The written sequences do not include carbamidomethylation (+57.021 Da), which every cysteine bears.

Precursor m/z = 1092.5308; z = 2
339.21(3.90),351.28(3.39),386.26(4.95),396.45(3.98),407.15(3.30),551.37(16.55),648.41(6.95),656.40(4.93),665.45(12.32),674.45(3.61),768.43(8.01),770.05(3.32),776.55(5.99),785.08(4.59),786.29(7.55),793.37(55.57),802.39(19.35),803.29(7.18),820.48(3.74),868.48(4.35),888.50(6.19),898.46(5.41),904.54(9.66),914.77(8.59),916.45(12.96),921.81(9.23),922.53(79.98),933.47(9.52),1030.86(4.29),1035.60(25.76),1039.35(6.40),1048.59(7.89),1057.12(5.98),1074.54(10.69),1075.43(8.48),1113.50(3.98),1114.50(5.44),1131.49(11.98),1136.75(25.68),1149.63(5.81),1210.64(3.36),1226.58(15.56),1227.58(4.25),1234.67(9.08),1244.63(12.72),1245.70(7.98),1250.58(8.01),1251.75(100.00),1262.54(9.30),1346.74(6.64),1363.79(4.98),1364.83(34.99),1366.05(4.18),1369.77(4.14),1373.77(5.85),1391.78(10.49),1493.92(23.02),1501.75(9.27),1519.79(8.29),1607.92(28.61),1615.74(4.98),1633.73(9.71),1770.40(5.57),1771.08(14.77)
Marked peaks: 1251.75: y12+, 922.53: y9+, 793.37: y8+, 1364.83: y13+, 1607.92: y15+, 1035.60: y10+, 1136.75: y11+, 1493.92: y14+, 802.39: b7-H2O+, 551.37: y5+, 1771.08: y16+, 916.45: b8-NH3+, 1244.63: b11-H2O+, 665.45: y6+, 1131.49: b10-H2O+, 1391.78: b12+, 1633.73: b15+, 904.54: y9-H2O+, 933.47: b8+, 1262.54: b11+, 1501.75: b14-H2O+, 1234.67: y12-NH3+ or a11+, 1519.79: b14+, 1048.59: b9+, 648.41: y6-NH3+, 1346.74: y13-H2O+, 776.55: y8-NH3+, 1373.77: b12-H2O+, 1149.63: b10+, 1363.79: a12+, 1615.74: b15-H2O+, 386.26: a4+, 820.48: b7+
Plausible peptides:
  ENGLYNEIDTIEGANGPEIK(+8) [99%]
Modifications: a heavy SILAC label on K20
Molecular formula: C87[13C]6H146N22[15N]2O36
Calculated mass: 2183.0474 Da
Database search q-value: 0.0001
Species: Staphylococcus aureus

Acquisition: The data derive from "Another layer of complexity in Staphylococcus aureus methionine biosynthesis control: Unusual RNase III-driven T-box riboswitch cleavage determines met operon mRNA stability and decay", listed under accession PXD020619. Taxonomy: Staphylococcus aureus subsp. aureus str. Newman. Sample conditions: strain: Newman; material: cells; medium: chemically defined medium without methionine; treatment: methionine addition after methionine deprivation; dose: 10 mM methionine. Proteins were proteolysed with trypsin. Expect fragment mass errors of up to 0.5 m/z.